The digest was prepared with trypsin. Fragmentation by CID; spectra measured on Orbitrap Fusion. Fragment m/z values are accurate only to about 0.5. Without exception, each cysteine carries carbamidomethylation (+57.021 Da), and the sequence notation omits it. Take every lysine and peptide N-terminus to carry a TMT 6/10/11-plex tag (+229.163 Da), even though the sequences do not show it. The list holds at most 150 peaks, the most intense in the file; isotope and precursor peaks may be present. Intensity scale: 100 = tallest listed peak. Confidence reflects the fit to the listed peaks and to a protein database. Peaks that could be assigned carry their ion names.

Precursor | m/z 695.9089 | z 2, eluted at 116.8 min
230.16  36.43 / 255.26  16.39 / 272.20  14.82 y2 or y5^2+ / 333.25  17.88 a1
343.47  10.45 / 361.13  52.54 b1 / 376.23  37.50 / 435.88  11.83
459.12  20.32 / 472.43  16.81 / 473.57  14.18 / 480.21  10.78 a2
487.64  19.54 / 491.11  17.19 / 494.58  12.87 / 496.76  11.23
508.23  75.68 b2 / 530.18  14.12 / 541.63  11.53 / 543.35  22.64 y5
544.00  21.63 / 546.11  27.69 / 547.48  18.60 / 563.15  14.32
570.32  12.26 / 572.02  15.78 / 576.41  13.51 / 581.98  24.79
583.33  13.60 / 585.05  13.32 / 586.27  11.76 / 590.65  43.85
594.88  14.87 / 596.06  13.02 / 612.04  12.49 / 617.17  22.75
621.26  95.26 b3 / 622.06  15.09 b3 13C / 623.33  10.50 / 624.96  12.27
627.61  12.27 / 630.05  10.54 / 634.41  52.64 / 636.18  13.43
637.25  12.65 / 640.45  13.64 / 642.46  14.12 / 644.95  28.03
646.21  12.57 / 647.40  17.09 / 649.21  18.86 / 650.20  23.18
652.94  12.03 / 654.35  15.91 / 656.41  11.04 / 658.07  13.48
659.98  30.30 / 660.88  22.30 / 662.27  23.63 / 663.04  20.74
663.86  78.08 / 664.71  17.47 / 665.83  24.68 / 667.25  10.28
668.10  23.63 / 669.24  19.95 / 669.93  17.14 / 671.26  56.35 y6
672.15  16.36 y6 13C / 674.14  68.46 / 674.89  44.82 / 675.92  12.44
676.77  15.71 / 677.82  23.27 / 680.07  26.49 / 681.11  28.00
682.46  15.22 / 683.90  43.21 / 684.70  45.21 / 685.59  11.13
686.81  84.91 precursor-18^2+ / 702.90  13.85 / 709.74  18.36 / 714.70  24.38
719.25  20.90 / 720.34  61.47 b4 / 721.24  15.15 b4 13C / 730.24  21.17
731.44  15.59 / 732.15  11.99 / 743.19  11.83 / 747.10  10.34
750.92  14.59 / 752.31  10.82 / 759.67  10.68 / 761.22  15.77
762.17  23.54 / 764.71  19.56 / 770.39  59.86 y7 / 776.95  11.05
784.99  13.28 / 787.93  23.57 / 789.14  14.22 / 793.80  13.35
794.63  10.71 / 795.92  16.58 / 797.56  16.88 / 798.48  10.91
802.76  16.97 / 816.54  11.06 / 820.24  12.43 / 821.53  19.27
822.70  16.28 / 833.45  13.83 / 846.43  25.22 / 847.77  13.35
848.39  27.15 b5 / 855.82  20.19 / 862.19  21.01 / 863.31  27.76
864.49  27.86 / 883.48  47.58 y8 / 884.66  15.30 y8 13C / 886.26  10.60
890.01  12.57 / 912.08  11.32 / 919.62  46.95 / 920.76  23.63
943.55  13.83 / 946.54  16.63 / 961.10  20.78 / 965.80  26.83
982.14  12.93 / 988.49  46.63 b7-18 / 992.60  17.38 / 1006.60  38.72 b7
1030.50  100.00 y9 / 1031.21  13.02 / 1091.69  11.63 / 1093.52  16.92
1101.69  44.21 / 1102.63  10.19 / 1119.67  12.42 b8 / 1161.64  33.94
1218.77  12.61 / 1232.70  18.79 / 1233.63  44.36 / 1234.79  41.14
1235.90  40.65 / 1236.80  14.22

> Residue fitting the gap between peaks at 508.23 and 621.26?
Delta = 113.03; match: leucine or isoleucine (L/I) (residue mass 113.08).

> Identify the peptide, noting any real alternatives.
MFLVQASLPR
Confidence: firm, 99%

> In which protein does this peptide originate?
Sperm flagellar protein 2 (PAPYR_6105, A0ABQ8UKY8), residues 1624 to 1633.